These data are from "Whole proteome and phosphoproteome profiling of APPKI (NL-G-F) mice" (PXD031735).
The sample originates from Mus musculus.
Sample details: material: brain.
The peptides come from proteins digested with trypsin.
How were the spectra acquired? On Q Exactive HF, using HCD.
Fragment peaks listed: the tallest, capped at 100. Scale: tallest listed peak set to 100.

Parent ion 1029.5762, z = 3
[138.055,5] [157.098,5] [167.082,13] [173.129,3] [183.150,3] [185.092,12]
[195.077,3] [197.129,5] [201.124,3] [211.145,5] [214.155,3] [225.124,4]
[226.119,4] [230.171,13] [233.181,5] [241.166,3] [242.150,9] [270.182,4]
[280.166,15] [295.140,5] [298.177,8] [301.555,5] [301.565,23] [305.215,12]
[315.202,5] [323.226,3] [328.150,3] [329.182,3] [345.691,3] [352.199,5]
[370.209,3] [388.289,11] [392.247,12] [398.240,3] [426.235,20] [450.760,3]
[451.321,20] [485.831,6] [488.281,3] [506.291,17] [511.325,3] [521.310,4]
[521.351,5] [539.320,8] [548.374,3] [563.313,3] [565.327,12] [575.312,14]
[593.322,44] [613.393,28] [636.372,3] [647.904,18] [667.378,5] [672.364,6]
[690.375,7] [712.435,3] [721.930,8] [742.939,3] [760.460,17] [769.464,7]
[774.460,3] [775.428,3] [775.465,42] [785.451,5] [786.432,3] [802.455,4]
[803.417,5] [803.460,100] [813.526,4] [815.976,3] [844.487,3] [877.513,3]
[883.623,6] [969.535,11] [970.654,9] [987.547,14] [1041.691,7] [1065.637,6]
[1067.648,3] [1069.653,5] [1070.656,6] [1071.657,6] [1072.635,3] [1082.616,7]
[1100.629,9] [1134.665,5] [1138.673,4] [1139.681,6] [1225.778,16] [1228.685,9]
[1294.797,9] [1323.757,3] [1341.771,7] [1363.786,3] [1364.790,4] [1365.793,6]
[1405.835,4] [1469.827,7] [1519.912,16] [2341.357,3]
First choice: [TMTpro]-SNSPLPSIQLQPQS[Phospho]PSASK[TMTpro]K[TMTpro]
Conf.: high
Modifications: a TMTpro tag on the N-terminus, phosphorylation on S14, a TMTpro tag on K19 and a TMTpro tag on K20; Formula: C114[13C]21H228N29[15N]6O43P; Precursor mass error: +2.4 ppm; Bond coverage: 15 of 19; Protein: Protocadherin 1 (Pcdh1, F7BJK1); Residues: 810-829; Measured neutral mass: 3085.707 Da; Residues the ladder does not order: P6-S7, P12-S14, P15-S16
Annotation: 157.098 [int(SP-CO)] | 167.082 [int(SP-H2O)] | 173.129 [int(SI-CO)] | 183.150 [int(PL-CO)] | 185.092 [int(SP)] | 201.124 [int(SI)] | 211.145 [int(PL)] | 214.155 [int(IQ-CO)] | 226.119 [int(QP)] | 242.150 [int(IQ)] | 280.166 [int(SPL-H2O)] | 298.177 [int(SPL)] | 305.215 [whole tag] | 329.182 [int(SIQ)] | 370.209 [int(QLQ)] | 392.247 [b1] | 426.235 [int(PSIQ)] | 451.321 [y1] | 485.831 [y3^2] | 488.281 [b2-H2O] | 506.291 [b2] | 521.351 [y4^2] | 539.320 [int(PSIQL)] | 565.327 [a3] | 575.312 [b3-H2O] | 593.322 [b3] | 613.393 [y6^2] | 636.372 [int(PLPSIQ)] | 647.904 [y7-H3PO4^2] | 667.378 [int(PSIQLQ)] | 672.364 [b4-H2O] | 690.375 [b4] | 760.460 [y9-H3PO4^2] | 775.465 [a5] | 785.451 [b5-H2O] | 786.432 [b5-NH3] | 803.460 [b5] | 883.623 [y2] | 969.535 [b7-H2O] | 970.654 [y3] | 987.547 [b7] | 1041.691 [y4] | 1072.635 [a8] | 1082.616 [b8-H2O] | 1100.629 [b8] | 1225.778 [y6] | 1228.685 [b9] | 1294.797 [y7-H3PO4] | 1323.757 [b10-H2O] | 1341.771 [b10] | 1469.827 [b11] | 1519.912 [y9-H3PO4]